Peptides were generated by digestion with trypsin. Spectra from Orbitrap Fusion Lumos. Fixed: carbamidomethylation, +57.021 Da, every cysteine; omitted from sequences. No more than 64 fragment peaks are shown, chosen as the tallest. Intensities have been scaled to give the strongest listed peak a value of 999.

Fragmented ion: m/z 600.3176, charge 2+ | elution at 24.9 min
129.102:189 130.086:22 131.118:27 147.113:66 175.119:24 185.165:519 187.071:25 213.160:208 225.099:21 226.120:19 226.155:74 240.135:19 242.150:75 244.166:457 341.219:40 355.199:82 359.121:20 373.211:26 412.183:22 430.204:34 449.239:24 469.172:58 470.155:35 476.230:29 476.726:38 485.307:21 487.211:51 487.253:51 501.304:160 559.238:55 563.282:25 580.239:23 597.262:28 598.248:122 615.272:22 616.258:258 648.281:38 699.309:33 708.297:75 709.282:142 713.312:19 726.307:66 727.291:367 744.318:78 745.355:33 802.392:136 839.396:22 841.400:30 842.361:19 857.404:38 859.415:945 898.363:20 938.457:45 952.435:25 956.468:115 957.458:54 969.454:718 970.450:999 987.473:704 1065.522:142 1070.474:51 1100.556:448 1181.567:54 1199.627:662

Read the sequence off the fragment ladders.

In neutral form, the 2+ precursor at m/z 600.3176 has a mass of 1198.621 Da.

y series read C-terminus first; origin at water plus a proton (19.018):
y1 147.113: +128.095 = K
y2 244.166: +97.053 = P
y3 373.211: +129.045 = E
y4 501.304: +128.093 = K
y ion 802.392: +301.088 = a gap that could be D + W
y ion 859.415: +57.023 = G
y ion 987.473: +128.058 = Q
y ion 1100.556: +113.083 = L/I
Beyond the last y ion, up to the whole peptide (MH+): 99.07 = V

b ladder from the N-terminus, baseline proton = 1.007:
b2 213.160: +212.153 = a gap that could be L/I + V
b3 341.219: +128.059 = Q
b ion 956.468: +615.249 = unidentified residues
MH+ - H2O - last b ion: 225.15 = a gap that could be K + P

So far the sequence reads VLQG{301.088}KEPK, with masses in place of the unread parts. L stands for leucine or isoleucine, which have the same mass.

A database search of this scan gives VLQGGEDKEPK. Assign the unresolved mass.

- GED: calculated 301.091, observed 301.088
Whole peptide: calculated 1198.619 Da, measured 1198.621.

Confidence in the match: confident
Ion assignments:
* 129.102 = y1-H2O
* 130.086 = y1-NH3
* 147.113 = y1
* 185.165 = a2
* 187.071 = int GE
* 213.160 = b2
* 226.155 = y2-H2O
* 242.150 = int LQ
* 244.166 = y2
* 341.219 = b3
* 355.199 = y3-H2O
* 359.121 = int GGED
* 373.211 = y3
* 501.304 = y4
* 802.392 = y7
* 841.400 = y8-H2O
* 859.415 = y8
* 938.457 = b9-H2O
* 956.468 = b9
* 969.454 = y9-H2O
* 970.450 = y9-NH3
* 987.473 = y9
* 1100.556 = y10
* 1199.627 = parent